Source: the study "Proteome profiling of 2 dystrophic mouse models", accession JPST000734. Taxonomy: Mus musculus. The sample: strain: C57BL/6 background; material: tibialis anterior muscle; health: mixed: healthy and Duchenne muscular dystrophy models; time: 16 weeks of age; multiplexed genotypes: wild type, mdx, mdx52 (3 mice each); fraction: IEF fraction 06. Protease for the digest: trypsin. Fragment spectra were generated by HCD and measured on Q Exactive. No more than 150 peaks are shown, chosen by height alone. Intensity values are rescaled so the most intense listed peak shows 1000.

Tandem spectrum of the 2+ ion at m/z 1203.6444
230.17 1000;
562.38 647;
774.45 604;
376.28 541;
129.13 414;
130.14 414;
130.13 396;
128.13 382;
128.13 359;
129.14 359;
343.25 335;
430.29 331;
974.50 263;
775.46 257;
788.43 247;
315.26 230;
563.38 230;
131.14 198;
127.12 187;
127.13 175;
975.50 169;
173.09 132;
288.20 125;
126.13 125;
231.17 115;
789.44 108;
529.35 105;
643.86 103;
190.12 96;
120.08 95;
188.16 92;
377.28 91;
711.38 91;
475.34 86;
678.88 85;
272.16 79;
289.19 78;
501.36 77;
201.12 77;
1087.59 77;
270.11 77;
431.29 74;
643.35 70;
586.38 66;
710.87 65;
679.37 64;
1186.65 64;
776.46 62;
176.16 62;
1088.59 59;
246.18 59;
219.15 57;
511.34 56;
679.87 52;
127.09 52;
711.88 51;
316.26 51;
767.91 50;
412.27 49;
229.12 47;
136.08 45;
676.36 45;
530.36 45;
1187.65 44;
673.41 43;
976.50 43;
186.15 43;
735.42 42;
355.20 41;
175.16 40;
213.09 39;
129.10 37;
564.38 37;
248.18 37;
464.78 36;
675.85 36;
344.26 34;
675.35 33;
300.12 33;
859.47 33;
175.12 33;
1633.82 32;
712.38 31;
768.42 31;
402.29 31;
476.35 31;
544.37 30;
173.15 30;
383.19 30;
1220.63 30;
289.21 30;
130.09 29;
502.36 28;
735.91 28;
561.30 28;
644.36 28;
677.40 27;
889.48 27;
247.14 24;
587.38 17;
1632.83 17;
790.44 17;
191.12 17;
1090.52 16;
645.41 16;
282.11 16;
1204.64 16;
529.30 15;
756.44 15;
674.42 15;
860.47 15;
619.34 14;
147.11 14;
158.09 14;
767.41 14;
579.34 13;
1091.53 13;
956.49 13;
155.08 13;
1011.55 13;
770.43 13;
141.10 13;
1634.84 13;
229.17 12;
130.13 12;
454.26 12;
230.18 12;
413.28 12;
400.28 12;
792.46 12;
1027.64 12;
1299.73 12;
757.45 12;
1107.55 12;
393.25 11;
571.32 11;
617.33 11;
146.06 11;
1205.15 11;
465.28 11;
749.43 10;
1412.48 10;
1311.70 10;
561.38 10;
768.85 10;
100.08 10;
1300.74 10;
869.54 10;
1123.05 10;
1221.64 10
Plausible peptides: {"(tmt)-ISVGSDADLVIW(diox)DPDSVK(tmt)": 0.90}
Theoretical neutral mass: 2405.2732 Da | Precursor error: +0.4 ppm | Matched intensity: 78% | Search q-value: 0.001 | From protein: Dihydropyrimidinase-related protein 2 (Dpysl2, O08553) | Location: 401-418 | Protein's organism: Mus musculus | Neutral mass: 2405.274 Da | Residues whose order the peaks leave open: none
Peaks accounted for:
- 376.28: y1
- 475.34: y2
- 562.38: y3
- 677.40: y4
- 774.45: y5
- 889.48: y6
- 1107.55: y7
- 1220.63: y8
- 343.25: b1
- 430.29: b2
- 529.35: b3
- 586.38: b4
- 673.41: b5
- 788.43: b6
- 859.47: b7
- 974.50: b8
- 1087.59: b9
- 1186.65: b10
- 1299.73: b11
- 1632.83: b13
- 544.37: y3-18
- 756.44: y5-18
- 1090.52: y7-17
- 412.27: b2-18
- 511.34: b3-18
- 770.43: b6-18
- 956.49: b8-18
- 315.26: a1
- 402.29: a2
- 501.36: a3
- 645.41: a5
- 201.12: internal DL-28
- 213.09: internal DP
- 229.12: internal DL
- 282.11: internal PDS-18
- 300.12: internal PDS
- 230.17: cleaved tag
- 126.13: tag reporter
- 127.12: tag reporter
- 127.13: tag reporter
- 128.13: tag reporter
- 128.13: tag reporter
- 129.13: tag reporter
- 129.14: tag reporter
- 130.13: tag reporter
- 130.13: tag reporter
- 130.14: tag reporter
- 131.14: tag reporter
- 231.17: cleaved tag iso1
- 316.26: a1 iso1
- 344.26: b1 iso1
- 377.28: y1 iso1
- 413.28: b2-18 iso1
- 431.29: b2 iso1
- 476.35: y2 iso1
- 502.36: a3 iso1
- 530.36: b3 iso1
- 563.38: y3 iso1
- 564.38: y3 iso2
- 587.38: b4 iso1
- 674.42: b5 iso1
- 757.45: y5-18 iso1
- 775.46: y5 iso1
- 776.46: y5 iso2
- 789.44: b6 iso1
- 790.44: b6 iso2
- 860.47: b7 iso1
- 975.50: b8 iso1
- 976.50: b8 iso2
- 1088.59: b9 iso1
- 1091.53: y7-17 iso1
- 1187.65: b10 iso1
- 1221.64: y8 iso1
- 1300.74: b11 iso1
- 1633.82: b13 iso1